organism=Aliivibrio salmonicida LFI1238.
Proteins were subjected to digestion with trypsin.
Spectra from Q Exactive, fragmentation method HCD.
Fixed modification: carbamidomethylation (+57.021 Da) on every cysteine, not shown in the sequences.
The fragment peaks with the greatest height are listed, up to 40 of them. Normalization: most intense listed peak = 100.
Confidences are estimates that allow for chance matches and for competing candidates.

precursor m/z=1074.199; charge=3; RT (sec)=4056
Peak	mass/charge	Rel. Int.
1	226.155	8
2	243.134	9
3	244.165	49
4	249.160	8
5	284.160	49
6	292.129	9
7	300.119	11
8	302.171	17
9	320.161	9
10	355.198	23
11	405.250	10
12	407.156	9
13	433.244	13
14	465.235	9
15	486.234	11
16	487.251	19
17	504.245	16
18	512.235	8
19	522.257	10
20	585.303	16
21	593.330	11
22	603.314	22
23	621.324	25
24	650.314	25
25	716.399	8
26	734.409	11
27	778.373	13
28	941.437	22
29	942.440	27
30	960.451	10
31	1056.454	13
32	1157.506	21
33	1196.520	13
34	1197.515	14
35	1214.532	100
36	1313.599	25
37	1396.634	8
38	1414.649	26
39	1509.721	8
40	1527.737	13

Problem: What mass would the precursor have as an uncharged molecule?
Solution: 3219.575 Da. Working: subtract the proton mass 1.00728 from the m/z, then multiply by 3.

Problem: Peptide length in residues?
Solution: 29 residues in total.

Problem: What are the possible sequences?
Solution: {"STLYGVIEADLTTDTLLTVGTDYQYNEPK": "confident"}

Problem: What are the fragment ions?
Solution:
1214.532 y10
284.160 b3-H2O
244.165 y2
1414.649 y12
621.324 b6
1313.599 y11
650.314 y5
355.198 y3-H2O
941.437 y7
603.314 b6-H2O
1157.506 y9
487.251 y4
302.171 b3
504.245 b5-H2O
1197.515 y10-NH3
1527.737 y13
1056.454 y8
1196.520 y10-H2O
433.244 int. LYGV
778.373 y6
734.409 b7
593.330 a6
522.257 b5
292.129 int. YQ
465.235 b4
243.134 int. IE
320.161 int. YGV
407.156 int. DYQ
226.155 y2-H2O
1396.634 y12-H2O
1509.721 y13-H2O
716.399 b7-H2O

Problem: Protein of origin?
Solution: TonB-dependent iron-siderophore receptor (VSAL_I0137, B6EP95), residues 236 to 264.

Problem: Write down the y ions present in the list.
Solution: y2, y4, y5, y6, y7, y8, y9, y10, y11, y12 and y13.